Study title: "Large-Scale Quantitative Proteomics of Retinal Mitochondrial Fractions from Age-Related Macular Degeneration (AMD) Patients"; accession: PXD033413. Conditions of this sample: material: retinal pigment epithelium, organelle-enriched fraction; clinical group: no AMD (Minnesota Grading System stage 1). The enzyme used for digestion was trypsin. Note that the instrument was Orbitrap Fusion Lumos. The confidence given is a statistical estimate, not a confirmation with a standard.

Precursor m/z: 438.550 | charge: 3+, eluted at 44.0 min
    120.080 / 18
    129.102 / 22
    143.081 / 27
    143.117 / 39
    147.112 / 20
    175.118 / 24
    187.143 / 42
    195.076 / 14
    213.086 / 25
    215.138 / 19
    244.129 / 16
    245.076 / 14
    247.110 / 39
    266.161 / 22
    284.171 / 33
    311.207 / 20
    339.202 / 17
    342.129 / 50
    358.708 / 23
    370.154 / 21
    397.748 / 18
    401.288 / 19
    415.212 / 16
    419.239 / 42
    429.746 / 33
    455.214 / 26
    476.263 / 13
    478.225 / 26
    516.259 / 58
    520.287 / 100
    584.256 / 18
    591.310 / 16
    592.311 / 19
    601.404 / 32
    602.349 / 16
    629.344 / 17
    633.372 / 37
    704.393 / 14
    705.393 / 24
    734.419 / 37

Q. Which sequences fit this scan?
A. PDELETITMHK
Confidence: firm, 99%

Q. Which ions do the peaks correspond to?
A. 129.102 y1-H2O; 147.112 y1; 195.076 b2-H2O; 213.086 b2; 266.161 y2-H2O; 284.171 y2; 342.129 b3; 370.154 int. TMH; 415.212 y3; 455.214 b4; 516.259 y4; 584.256 b5; 629.344 y5